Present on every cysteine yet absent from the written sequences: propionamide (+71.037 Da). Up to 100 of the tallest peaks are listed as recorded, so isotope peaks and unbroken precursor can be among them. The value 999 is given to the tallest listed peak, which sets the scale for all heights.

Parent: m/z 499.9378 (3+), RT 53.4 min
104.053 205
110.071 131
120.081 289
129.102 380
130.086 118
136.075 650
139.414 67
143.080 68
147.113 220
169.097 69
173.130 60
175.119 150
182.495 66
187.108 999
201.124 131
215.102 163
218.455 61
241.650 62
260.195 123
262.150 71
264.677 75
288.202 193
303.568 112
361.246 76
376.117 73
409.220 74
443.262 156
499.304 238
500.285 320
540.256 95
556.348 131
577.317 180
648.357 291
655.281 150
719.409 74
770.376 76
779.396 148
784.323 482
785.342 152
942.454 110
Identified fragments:
* 147.113 = y1 +K
* 260.195 = y2 +I
* 361.246 = y3 +T
* 577.317 = y5 +SE
* 648.357 = y6 +A
* 779.396 = y7 +M
* 942.454 = y8 +Y
* 443.262 = b4
* 556.348 = b5 +L
* 719.409 = b6 +Y
* 129.102 = y1-H2O
* 130.086 = y1-NH3
* 104.053 = immonium M
* 136.075 = immonium Y
Best hit: SKNILYMASETIK, 99%
Modified residues: none; Chemical formula: C66H112N16O21S; Precursor error: +0.5 ppm; Matched intensity: 39%; Bond coverage: 8 of 12; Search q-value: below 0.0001; Residues whose order the peaks leave open: S1-I4, S9-E10

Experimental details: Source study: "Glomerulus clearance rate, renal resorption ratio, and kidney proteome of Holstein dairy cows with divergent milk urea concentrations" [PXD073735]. This one is from Bos taurus. Sample details: strain: German Holstein; material: kidney cortex and medulla; medium: total mixed ration, 15% crude protein. The proteins underwent trypsin digestion. Spectrometer: Q Exactive HF.